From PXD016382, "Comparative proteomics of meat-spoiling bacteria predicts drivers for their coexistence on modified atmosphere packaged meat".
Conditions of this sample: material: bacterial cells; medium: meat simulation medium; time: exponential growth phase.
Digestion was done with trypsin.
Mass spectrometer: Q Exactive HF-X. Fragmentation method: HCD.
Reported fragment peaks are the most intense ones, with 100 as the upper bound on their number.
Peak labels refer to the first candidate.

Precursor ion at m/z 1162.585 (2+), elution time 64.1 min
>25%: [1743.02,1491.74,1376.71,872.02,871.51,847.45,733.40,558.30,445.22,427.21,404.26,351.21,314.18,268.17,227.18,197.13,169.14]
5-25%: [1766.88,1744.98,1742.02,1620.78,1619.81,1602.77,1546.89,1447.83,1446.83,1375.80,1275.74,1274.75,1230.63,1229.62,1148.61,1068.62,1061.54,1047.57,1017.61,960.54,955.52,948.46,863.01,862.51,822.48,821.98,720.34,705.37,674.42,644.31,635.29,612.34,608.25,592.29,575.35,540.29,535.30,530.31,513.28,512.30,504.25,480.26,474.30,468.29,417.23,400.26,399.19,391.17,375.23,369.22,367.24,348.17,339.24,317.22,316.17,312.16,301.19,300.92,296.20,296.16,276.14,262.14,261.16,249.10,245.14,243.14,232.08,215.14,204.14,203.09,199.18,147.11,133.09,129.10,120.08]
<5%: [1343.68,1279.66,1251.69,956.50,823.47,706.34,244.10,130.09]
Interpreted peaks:
- 147.11: y1 +K
- 204.14: y2 +G
- 317.22: y3 +I
- 404.26: y4 +S
- 535.30: y5 +M
- 733.40: y7 +PT
- 847.45: y8 +N
- 960.54: y9 +L
- 1047.57: y10 +S
- 1148.61: y11 +T
- 1279.66: y12 +M
- 1376.71: y13 +P
- 1491.74: y14 +D
- 1619.81: y15 +Q
- 1766.88: y16 +F
- 243.14: b2 +EI
- 314.18: b3 +A
- 445.22: b4 +M
- 558.30: b5 +I
- 705.37: b6 +F
- 948.46: b8 +QD
- 129.10: y1-H2O
- 130.09: y1-NH3
- 1602.77: y15-NH3
- 296.16: b3-H2O
- 427.21: b4-H2O
- 540.29: b5-H2O
- 215.14: a2
- 203.09: int(AM)
- 244.10: int(QD)
- 245.14: int(MI)
- 261.16: int(IF)
- 276.14: int(FQ)
- 316.17: int(IAM)
- 391.17: int(FQD)
- 504.25: int(IFQD)
- 644.31: int(PMTSLN)
- 120.08: immonium F
Assignment: EIAMIFQDPMTSLNPTMSIGK
Reliability: very strong, 99%
Chemical formula: C101H166N24O32S3 | Theoretical neutral mass: 2323.1262 Da | Explained intensity: 47% | Precursor neutral mass: 2323.155 Da | Order not fixed by the main ion series: E1-I2, P15-T16